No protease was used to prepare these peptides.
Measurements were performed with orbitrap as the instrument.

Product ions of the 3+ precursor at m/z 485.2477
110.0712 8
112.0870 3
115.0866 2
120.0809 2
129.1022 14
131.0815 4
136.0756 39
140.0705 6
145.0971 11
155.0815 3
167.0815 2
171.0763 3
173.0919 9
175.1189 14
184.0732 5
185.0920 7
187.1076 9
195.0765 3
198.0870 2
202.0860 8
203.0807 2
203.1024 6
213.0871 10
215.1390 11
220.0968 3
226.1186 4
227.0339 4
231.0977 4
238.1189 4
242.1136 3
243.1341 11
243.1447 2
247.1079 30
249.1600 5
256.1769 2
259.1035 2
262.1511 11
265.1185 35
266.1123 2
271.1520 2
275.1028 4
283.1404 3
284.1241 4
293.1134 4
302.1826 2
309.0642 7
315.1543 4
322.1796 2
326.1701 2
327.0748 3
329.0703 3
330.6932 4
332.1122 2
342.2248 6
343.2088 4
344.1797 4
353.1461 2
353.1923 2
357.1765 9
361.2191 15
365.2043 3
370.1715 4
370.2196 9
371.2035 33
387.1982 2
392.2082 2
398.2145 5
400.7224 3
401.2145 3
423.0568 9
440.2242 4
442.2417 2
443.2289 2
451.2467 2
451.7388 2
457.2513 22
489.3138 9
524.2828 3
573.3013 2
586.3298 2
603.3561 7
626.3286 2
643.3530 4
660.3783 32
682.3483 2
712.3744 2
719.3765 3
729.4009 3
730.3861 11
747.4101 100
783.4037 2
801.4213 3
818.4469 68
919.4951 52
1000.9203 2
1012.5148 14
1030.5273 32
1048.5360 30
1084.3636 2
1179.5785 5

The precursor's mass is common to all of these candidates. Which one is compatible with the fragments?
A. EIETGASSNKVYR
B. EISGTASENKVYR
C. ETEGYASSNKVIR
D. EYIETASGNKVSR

The answer is D. How many b and y ions does each candidate match? 2 for A, 2 for B, 2 for C and 13 for D.

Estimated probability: 0.99
Interpreted peaks:
m/z 112.0870: imm. R-NH3
m/z 136.0756: imm. Y
m/z 145.0971: int(TA-CO)
m/z 155.0815: int(TA-H2O)
m/z 173.0919: int(TA)
m/z 175.1189: y1+
m/z 187.1076: int(VS)
m/z 203.1024: int(ET-CO)
m/z 213.0871: int(ET-H2O)
m/z 215.1390: int(IE-CO)
m/z 231.0977: int(ET)
m/z 243.1341: int(IE)
m/z 243.1447: int(NK)
m/z 259.1035: int(SGN)
m/z 262.1511: y2+
m/z 265.1185: a2+
m/z 275.1028: b2-H2O+
m/z 293.1134: b2+
m/z 302.1826: y5++
m/z 322.1796: y6-NH3++
m/z 326.1701: int(IET-H2O)
m/z 330.6932: y6++
m/z 343.2088: y3-H2O+
m/z 344.1797: int(IET)
m/z 361.2191: y3+
m/z 365.2043: y7-H2O++
m/z 387.1982: int(SGNK)
m/z 400.7224: y8-H2O++
m/z 401.2145: y8-NH3++
m/z 451.2467: y9-H2O++
m/z 451.7388: y9-NH3++
m/z 489.3138: y4+
m/z 586.3298: y5-NH3+
m/z 603.3561: y5+
m/z 643.3530: y6-NH3+
m/z 660.3783: y6+
m/z 729.4009: y7-H2O+
m/z 730.3861: y7-NH3+
m/z 747.4101: y7+
m/z 801.4213: y8-NH3+
m/z 818.4469: y8+
m/z 919.4951: y9+
m/z 1030.5273: y10-H2O+
m/z 1048.5360: y10+